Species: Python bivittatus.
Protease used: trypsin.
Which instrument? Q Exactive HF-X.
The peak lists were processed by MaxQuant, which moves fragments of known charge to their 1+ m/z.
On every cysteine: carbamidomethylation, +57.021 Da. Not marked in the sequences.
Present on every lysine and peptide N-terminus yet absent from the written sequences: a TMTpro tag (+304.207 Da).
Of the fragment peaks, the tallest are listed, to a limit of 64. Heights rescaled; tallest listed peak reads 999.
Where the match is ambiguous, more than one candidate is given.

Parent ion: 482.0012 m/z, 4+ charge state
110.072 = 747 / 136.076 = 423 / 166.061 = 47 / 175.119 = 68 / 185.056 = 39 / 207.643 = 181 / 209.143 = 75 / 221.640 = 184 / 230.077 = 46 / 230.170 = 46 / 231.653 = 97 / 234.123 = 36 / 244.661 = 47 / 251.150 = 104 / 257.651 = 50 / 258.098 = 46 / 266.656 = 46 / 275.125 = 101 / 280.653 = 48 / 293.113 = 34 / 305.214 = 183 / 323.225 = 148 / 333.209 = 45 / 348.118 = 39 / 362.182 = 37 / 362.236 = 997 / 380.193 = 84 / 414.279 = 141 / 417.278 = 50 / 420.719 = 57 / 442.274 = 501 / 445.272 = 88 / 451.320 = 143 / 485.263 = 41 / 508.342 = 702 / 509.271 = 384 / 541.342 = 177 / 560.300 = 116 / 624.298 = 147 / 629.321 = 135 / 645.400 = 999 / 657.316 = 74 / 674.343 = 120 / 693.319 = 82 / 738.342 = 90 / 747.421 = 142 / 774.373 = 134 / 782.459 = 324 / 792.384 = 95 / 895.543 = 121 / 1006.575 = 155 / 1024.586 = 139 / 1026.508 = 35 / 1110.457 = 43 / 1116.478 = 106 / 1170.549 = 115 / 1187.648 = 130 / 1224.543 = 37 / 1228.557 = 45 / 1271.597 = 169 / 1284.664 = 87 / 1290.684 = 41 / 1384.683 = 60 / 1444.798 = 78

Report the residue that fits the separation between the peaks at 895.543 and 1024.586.
Observed 129.043, residue mass 129.043, matched to glutamate (E).

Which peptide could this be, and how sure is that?
1. GM[Oxidation]DNYEIHHGK 99%

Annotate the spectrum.
110.072  imm. H
136.076  imm. Y
230.077  internal DN
251.150  internal IH
275.125  internal HH
293.113  internal YE
305.214  tag ion
362.182  internal EIH-H2O
362.236  b1
380.193  internal EIH
445.272  b2-CH4SO
451.320  y1
508.342  y2
509.271  b2
560.300  b3-CH4SO
624.298  b3
645.400  y3
674.343  b4-CH4SO
738.342  b4
782.459  y4
895.543  y5
1006.575  y6-H2O
1024.586  y6
1187.648  y7
1284.664  y8-NH3

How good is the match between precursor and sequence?
Theoretical m/z = 482.0012, thus error = -0.1 ppm.

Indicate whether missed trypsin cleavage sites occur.
Zero.

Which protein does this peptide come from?
DnaJ homolog subfamily C member 10 (DNAJC10, A0A9F2MX19), residues 429 to 439.